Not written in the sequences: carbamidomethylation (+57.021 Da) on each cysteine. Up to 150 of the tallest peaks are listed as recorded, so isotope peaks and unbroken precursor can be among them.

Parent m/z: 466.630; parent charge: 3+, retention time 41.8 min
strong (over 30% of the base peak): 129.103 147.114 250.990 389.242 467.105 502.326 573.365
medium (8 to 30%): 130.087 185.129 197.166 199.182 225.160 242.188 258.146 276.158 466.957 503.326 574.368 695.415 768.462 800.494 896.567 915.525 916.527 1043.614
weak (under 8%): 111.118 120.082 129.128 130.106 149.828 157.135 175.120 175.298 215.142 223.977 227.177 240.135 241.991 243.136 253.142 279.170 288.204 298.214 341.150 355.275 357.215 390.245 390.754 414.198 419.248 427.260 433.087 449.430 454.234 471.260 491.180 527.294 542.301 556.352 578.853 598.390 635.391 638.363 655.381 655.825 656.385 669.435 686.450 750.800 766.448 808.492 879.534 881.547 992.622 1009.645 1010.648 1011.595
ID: KILKDNLAILEK
Confidence: 0.99
Calculated monoisotopic mass: 1396.8654 Da
Cleavages seen: 11 of 11
Source protein: Calcium-binding protein 39-like (CAB39L, Q9H9S4)
Order not fixed by the main ion series: none
What each peak is: y1-H2O = 129.103, y1-NH3 = 130.087, y1-H2O 13C = 130.106, y1 = 147.114, internal LA-CO = 157.135, internal LA = 185.129, internal IL-CO = 199.182, internal LE-CO = 215.142, b2-NH3 = 225.160, internal IL = 227.177, b2 = 242.188, internal LE = 243.136, y2-H2O = 258.146, y2 = 276.158, internal LAI = 298.214, b3 = 355.275, internal LKD = 357.215, y3 = 389.242, y3 13C = 390.245, internal DNLA = 414.198, internal AILE = 427.260, internal LKDN = 471.260, y4 = 502.326, y4 13C = 503.326, y5 = 573.365, y5 13C = 574.368, y10++ = 578.853, b5 = 598.390, y11++ = 635.391, y6 = 686.450, b6-NH3 = 695.415, y7 = 800.494, b7-NH3 = 808.492, b8-NH3 = 879.534, b8 = 896.567, y8 = 915.525, y8 13C = 916.527, b9-NH3 = 992.622, b9 = 1009.645, b9 13C = 1010.648, y9 = 1043.614

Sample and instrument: Sample: Homo sapiens. Fragmentation was carried out by HCD.